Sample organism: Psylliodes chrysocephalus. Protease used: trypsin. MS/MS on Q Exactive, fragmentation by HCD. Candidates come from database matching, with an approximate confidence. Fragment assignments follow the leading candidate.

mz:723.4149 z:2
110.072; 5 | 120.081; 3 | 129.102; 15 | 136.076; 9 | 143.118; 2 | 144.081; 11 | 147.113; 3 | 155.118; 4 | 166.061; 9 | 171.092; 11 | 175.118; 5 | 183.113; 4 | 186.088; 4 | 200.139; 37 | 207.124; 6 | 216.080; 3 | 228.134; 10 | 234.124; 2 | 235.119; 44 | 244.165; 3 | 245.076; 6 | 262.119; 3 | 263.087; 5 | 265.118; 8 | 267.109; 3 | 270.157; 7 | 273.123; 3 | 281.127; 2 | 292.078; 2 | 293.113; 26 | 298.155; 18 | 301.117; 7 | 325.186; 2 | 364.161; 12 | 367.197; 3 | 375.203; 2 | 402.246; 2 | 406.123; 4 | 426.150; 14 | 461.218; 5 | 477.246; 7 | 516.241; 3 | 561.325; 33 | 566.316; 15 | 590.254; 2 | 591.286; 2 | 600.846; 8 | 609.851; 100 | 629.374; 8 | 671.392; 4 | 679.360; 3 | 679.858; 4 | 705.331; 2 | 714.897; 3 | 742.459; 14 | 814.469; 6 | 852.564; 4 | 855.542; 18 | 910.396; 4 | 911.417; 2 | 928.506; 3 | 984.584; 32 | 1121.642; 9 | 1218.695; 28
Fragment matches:
m/z 175.118: y1
m/z 402.246: y3
m/z 629.374: y5
m/z 742.459: y6
m/z 855.542: y7
m/z 984.584: y8
m/z 1121.642: y9
m/z 561.325: y9(2+)
m/z 1218.695: y10
m/z 609.851: y10(2+)
m/z 228.134: b2
m/z 325.186: b3
m/z 591.286: b5
m/z 600.846: y10-H2O(2+)
m/z 200.139: a2
m/z 714.897: precursor-NH3(2+)
m/z 207.124: internal PH-CO
m/z 235.119: internal PH
m/z 267.109: internal HE
m/z 364.161: internal PHE
m/z 477.246: internal IPHE
m/z 110.072: immonium H
Interpretation: NIPHEIININLR (prob. 99%)
Mods: none | Calculated mass: 1444.8150 Da | Bonds covered: 8 of 11 | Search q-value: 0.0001 | From protein: Uncharacterized protein (PSYICH_LOCUS5201, A0A9P0CTB8) | Measured neutral mass: 1444.815 Da